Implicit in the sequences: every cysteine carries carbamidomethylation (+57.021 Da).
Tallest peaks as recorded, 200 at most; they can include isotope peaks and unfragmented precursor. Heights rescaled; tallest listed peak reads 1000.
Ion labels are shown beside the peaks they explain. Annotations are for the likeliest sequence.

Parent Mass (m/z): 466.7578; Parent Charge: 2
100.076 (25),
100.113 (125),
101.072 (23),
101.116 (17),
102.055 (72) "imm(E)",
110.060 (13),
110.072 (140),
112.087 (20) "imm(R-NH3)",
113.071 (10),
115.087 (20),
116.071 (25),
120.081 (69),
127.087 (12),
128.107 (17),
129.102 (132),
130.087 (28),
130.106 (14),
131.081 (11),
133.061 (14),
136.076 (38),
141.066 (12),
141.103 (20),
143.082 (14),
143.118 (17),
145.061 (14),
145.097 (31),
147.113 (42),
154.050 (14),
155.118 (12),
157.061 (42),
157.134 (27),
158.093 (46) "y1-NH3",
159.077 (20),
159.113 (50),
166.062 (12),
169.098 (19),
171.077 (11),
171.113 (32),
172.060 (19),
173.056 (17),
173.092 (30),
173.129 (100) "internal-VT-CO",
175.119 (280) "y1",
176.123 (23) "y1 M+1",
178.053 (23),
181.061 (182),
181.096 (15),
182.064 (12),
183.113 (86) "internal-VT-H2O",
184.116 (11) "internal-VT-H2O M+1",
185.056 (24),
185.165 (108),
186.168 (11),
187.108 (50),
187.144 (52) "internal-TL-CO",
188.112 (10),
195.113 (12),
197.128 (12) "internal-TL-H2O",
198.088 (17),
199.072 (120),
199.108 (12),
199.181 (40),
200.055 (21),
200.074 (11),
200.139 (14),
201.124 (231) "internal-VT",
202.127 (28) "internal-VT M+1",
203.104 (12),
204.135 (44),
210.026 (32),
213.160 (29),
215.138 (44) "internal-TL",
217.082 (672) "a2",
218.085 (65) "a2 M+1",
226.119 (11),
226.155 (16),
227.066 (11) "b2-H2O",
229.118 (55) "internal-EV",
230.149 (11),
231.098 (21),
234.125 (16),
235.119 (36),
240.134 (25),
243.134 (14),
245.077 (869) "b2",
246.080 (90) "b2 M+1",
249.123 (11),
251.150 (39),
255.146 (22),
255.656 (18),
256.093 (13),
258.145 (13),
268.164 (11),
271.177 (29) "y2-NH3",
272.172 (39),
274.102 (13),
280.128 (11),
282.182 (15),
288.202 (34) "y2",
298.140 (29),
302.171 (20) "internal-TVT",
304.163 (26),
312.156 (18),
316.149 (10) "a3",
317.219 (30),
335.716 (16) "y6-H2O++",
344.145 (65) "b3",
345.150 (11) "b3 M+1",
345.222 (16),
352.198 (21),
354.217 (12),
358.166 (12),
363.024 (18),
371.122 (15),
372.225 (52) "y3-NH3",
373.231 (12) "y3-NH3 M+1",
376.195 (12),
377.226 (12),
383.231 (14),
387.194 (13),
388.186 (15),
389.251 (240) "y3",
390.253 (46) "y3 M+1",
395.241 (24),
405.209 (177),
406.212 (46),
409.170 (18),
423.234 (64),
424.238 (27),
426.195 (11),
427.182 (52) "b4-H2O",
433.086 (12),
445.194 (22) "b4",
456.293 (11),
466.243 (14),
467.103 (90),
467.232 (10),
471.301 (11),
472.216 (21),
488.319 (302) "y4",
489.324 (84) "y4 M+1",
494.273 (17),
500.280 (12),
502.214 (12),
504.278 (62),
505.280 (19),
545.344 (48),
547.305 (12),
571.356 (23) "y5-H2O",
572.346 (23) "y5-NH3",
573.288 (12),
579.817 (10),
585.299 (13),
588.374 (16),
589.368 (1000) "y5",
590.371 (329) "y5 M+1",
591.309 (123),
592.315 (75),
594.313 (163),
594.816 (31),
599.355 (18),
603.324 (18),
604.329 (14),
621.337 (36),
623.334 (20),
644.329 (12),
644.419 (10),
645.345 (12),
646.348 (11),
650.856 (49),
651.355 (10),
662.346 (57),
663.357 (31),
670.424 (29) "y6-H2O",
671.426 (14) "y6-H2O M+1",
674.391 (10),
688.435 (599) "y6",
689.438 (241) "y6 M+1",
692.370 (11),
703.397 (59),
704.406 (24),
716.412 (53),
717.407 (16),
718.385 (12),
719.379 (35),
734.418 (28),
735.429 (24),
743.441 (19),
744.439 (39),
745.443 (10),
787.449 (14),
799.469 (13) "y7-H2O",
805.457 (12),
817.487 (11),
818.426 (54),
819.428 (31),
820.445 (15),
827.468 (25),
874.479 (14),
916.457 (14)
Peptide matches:
- DEVTVTLR [99%]
Formula: C39H69N11O15
Monoisotopic mass: 931.4975 Da
Matched intensity: 57%
Bonds covered: 6 of 7
Order taken from the database: D1-E2

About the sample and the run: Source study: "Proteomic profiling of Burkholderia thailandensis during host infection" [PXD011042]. Species in the dataset: Homo sapiens and Burkholderia thailandensis. The sample: extract: total lysate (input); fraction: gel band 10. Enzyme: trypsin. Instrument used: Q Exactive.